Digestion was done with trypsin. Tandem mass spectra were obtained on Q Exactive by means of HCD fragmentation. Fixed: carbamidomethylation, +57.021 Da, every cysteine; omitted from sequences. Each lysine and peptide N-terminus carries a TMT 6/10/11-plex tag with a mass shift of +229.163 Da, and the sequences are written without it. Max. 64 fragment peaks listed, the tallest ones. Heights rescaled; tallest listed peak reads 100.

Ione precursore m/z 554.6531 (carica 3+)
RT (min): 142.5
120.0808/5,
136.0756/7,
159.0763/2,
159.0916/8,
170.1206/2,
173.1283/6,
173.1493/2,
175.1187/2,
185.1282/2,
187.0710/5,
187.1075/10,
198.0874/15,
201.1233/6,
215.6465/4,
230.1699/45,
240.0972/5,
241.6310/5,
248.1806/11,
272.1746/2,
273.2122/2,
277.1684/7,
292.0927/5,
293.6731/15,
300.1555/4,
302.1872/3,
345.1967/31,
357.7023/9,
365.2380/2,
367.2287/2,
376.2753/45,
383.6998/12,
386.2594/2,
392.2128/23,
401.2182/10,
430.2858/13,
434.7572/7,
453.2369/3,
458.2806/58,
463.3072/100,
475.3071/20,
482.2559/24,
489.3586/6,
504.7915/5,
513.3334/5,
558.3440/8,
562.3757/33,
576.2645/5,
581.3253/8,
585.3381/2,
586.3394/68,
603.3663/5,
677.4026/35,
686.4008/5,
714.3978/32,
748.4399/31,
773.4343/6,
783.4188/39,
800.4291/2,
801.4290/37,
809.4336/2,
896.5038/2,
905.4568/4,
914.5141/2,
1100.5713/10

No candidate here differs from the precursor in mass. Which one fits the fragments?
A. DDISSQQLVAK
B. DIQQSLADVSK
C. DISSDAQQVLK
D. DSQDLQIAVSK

Which one? B, DIQQSLADVSK. A count of matched b and y ions gives 2 for A, 12 for B, 4 for C and 5 for D.

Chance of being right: 0.99
Fragment assignments: 159.0763 is int AD-CO; 173.1283 is int SL-CO; 185.1282 is int LA; 187.0710 is int AD; 187.1075 is int VS; 201.1233 is int SL; 230.1699 is intact tag; 300.1555 is int LAD; 345.1967 is b1; 376.2753 is y1; 430.2858 is a2; 458.2806 is b2; 463.3072 is y2; 558.3440 is a3; 562.3757 is y3; 586.3394 is b3; 677.4026 is y4; 686.4008 is a4; 714.3978 is b4; 748.4399 is y5; 773.4343 is a5; 783.4188 is b5-H2O; 801.4290 is b5; 896.5038 is b6-H2O; 914.5141 is b6; 1100.5713 is b8